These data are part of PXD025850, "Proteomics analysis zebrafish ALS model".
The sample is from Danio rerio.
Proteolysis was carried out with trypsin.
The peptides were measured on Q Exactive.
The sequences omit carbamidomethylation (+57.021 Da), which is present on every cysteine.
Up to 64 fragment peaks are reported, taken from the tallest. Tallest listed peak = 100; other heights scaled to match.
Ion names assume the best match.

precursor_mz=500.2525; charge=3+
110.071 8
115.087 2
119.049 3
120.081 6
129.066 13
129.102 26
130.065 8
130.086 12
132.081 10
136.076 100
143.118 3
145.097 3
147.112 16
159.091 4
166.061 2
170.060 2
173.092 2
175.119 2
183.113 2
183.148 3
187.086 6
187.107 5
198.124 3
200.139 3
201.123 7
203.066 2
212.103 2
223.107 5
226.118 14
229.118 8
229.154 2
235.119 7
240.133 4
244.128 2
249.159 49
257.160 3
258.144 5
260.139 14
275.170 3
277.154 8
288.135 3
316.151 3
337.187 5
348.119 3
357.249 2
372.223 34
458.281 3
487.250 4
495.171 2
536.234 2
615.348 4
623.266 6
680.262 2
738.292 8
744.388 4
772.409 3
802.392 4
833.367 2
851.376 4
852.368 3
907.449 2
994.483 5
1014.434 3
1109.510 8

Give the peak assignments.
{"y1 +K": 147.112, "y2 +Q": 275.170, "y3 +P": 372.223, "y4 +D": 487.250, "y4^2+": 244.128, "y5 +K": 615.348, "y6 +E": 744.388, "y7 +Y": 907.449, "y8 +S": 994.483, "y9 +D": 1109.510, "b2 +LY": 277.154, "y1-18": 129.102, "y1-17": 130.086, "y2-18": 257.160, "y2-17": 258.144, "a2": 249.159, "int PQ-28": 198.124, "int ID-28": 201.123, "int DS": 203.066, "int PQ": 226.118, "int ID": 229.118, "int IDS": 316.151, "int DSYE": 495.171, "int YEKD": 536.234, "Y immonium": 136.076}

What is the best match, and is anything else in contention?
LYIDSYEKDPQK
Reliability: high, 99%

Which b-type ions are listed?
b2.

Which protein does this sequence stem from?
Phosphoglucomutase-1 (pgm1, Q7SXW7), residues 515 to 526.

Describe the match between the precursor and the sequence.
The calculated m/z comes out at 500.2523, for an error of +0.4 ppm.

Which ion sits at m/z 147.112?
Assignment for m/z 147.112: y1, i.e. the last residue (K), charge 1+.